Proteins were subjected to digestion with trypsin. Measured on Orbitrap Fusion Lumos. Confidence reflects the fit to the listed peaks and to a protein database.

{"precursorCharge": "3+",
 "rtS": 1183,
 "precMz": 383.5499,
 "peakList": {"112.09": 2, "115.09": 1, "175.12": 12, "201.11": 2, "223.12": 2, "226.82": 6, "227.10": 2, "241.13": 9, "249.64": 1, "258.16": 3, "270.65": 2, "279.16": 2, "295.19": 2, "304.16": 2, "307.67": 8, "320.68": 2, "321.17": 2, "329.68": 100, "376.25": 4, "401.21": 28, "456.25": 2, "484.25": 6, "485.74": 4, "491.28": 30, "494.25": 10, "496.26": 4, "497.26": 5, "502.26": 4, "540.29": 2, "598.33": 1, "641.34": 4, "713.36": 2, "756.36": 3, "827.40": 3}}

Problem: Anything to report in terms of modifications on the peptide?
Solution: Yes (a TMTpro tag on the N-terminus).

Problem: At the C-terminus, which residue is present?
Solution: Arginine, i.e. R.

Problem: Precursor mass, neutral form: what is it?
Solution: (m/z − 1.00728) × 3 = 1147.628 Da.

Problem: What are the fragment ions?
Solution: y1 +R at 175.12; y2 +E at 304.16; y3 +P at 401.21; y3^2 at 201.11; y4^2 +R at 279.16; y5^2 +T at 329.68; b1 +(+304.21)-A at 376.25; b2 +D at 491.28; y4-NH3 at 540.29; y4-NH3^2 at 270.65; y5-NH3 at 641.34; y5-H2O^2 at 320.68; y5-NH3^2 at 321.17; y6-NH3 at 756.36; internal PE at 227.10; internal TR at 258.16; internal TRPE at 484.25; imm(R-NH3) at 112.09

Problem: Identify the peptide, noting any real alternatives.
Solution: (+304.21)-ADTRPER
P(correct): 99%